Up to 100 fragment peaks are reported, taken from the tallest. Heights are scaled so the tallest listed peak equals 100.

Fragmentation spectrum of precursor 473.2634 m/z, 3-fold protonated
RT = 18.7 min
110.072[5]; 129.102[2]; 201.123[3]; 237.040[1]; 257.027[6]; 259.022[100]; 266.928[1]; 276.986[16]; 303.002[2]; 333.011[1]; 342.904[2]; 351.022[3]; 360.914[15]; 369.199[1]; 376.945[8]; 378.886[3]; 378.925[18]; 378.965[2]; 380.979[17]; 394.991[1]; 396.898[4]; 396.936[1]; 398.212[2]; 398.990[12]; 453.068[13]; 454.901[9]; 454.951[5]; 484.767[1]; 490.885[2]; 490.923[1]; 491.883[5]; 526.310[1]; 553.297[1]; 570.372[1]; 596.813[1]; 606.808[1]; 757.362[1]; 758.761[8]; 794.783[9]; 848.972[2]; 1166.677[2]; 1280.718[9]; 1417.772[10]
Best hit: HNNRPTQPLKGR - 90%
PTMs: none | Elemental formula: C59H100N24O17 | Theoretical neutral mass: 1416.7698 Da | Cleavages seen: 3 of 11 | Source protein: Carbonic anhydrase 1 (CA1, P00915) | Protein positions: 244-255 | Protein's organism: Homo sapiens
Ions assigned: 1417.772 [prec], 1280.718 [y11], 110.072 [imm. H], 1166.677 [y10], 570.372 [y5]

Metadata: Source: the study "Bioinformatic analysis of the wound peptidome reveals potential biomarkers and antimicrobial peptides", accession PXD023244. The biological source of the sample is Homo sapiens. Recorded for this sample: material: wound fluid; method: Q Exactive HF-X, label free, data-dependent acquisition. Which protease was used? None; the peptides were measured undigested.